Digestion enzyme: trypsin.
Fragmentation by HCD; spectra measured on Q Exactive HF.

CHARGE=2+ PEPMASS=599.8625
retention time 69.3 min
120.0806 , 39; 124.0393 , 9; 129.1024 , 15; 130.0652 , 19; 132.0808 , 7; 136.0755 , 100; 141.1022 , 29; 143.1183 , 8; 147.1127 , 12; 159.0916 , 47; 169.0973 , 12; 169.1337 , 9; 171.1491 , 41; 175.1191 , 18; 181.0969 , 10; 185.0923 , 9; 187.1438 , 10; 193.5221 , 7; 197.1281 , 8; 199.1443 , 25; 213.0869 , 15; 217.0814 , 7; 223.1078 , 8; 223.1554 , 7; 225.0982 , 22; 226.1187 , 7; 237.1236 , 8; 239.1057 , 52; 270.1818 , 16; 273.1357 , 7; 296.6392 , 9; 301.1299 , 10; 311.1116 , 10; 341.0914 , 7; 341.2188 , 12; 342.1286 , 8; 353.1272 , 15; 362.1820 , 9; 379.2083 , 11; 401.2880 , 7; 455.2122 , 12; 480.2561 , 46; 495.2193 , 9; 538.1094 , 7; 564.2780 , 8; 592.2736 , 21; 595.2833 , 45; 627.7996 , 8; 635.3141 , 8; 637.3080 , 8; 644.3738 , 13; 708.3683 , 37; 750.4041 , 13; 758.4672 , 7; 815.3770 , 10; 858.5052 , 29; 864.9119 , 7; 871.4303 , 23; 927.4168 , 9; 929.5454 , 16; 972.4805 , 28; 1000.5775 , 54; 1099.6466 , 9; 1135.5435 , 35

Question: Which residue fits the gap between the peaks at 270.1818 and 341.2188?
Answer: The residue mass of alanine (A) is 71.0371, which matches the gap of 71.0370.

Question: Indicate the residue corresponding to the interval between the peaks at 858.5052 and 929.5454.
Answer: The step is 71.0402; alanine (A) has residue mass 71.0371 and matches it.

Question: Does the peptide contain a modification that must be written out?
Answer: No.

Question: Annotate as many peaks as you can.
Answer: 175.12 (y1+), 401.29 (y3+), 644.37 (y5+), 858.51 (y7+), 929.55 (y8+), 1000.58 (y9+), 1099.65 (y10+), 199.14 (b2+), 270.18 (b3+), 341.22 (b4+), 171.15 (a2+)

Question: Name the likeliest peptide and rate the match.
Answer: VVAATLQDIIR
P(correct): 99%

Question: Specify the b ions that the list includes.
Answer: b2, b3 and b4.

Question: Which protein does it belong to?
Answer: Glycogen phosphorylase, brain form (PYGB, P11216), residues 300 to 310; it is shared, with other genes numbering 3.